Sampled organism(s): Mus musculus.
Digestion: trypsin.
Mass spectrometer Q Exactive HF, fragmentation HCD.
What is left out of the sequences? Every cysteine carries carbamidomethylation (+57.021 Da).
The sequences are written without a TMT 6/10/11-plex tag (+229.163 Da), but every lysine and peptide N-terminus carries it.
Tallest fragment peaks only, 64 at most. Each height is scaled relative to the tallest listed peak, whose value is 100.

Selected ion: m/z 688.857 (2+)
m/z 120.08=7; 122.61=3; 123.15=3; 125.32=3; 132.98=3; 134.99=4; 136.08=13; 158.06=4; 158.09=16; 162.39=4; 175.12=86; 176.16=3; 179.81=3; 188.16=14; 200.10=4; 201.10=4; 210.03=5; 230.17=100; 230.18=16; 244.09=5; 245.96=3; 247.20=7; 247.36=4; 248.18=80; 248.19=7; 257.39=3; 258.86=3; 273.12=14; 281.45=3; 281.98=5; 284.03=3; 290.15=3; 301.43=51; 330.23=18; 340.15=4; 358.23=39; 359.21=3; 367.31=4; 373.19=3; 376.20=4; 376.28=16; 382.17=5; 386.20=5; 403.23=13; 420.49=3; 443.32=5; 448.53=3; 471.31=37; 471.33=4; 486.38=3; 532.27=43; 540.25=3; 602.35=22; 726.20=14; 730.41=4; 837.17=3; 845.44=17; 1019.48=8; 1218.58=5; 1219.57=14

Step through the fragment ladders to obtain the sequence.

The 2+ precursor ion, m/z 688.857, has neutral mass 1375.699 Da.

The y-ion series, read from the C-terminus, with a start of 19.018 (water plus a proton):
y1 175.12: +156.10 = R
y2 290.15: +115.03 = D
y3 403.23: +113.08 = L/I
y4 532.27: +129.04 = E
y ion 1019.48: +487.21 = a gap that this step does not resolve
Last y ion to MH+: 357.23 = Q with the terminal +229.16

Reading from the N-terminal end, the b series starts at a proton (1.007):
b1 358.23: +357.22 = Q with the terminal +229.16
b2 471.31: +113.08 = L/I
b3 602.35: +131.04 = M
b4 730.41: +128.06 = Q
b5 845.44: +115.03 = D

The match is QLMQDELDR (calculated mass 1375.697 Da). These steps cannot tell L from I.

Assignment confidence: 99%
Matched peaks: y1-NH3+ 158.09, y1+ 175.12, tag ion 230.17, int(QD) 244.09, y2-NH3+ 273.12, y2+ 290.15, a1+ 330.23, b1+ 358.23, int(LMQ) 373.19, y3-NH3+ 386.20, y3+ 403.23, a2+ 443.32, b2+ 471.31, y4+ 532.27, b3+ 602.35, b4+ 730.41, b5+ 845.44, y8+ 1019.48